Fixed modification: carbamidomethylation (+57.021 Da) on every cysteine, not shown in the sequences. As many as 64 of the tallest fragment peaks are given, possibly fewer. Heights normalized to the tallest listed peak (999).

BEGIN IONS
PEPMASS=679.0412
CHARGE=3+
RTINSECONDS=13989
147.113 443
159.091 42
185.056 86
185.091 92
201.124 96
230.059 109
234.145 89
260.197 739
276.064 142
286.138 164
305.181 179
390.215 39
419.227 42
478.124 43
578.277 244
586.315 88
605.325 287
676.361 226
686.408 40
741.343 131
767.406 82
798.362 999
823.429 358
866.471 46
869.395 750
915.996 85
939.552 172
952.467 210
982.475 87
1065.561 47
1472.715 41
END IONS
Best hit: VTNIGLSSVVIEFASVNASK [0.99]
Molecular formula: C90H151N23O30 | Precursor mass error: +1.0 ppm | Matched intensity: 33% | Bond coverage: 10 of 19 | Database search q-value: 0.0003 | Protein match: Tetratricopeptide repeat protein (PP_1787, Q88LY9) | Position in protein: 3-22 | Precursor neutral mass: 2034.102 Da
Ion assignments: y1 at 147.113, y2 at 234.145, y3 at 305.181, y4 at 419.227, y6 at 605.325, y7 at 676.361, y8 at 823.429, y9 at 952.467, y10 at 1065.561, b2 at 201.124, y15-NH3^2 at 767.406

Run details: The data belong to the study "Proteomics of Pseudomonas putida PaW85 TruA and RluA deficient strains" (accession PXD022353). Sample organism: Pseudomonas putida KT2440. Sample conditions: strain: PaW85 (KT2440 isogenic); material: whole cells; genotype: wild type; medium: M9 glucose + casamino acids; time: mid-log phase. The peptides come from proteins digested with trypsin. Instrument | LTQ Orbitrap XL.